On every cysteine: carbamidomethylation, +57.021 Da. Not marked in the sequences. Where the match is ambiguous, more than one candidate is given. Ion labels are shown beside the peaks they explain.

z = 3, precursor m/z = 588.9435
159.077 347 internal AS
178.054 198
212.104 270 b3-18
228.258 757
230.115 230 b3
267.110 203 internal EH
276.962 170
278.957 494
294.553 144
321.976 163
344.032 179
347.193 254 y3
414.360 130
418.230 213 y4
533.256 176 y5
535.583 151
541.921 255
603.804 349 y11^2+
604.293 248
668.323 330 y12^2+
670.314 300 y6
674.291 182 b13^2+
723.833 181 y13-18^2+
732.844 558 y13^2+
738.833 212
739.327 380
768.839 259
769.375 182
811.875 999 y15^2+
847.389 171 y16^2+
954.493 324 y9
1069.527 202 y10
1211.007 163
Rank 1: AASAEEHDGVKHDAAEK
How sure: 99%
Modified residues: none | Calculated monoisotopic mass: 1763.8075 Da | Precursor mass error: +0.7 ppm | Bond coverage: 12 of 16 | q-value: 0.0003 | Precursor neutral mass: 1763.809 Da

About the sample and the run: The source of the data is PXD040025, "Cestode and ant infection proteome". The origin of the sample is Temnothorax nylanderi. Proteins were subjected to digestion with trypsin. Data were collected with HCD fragmentation on Q Exactive HF.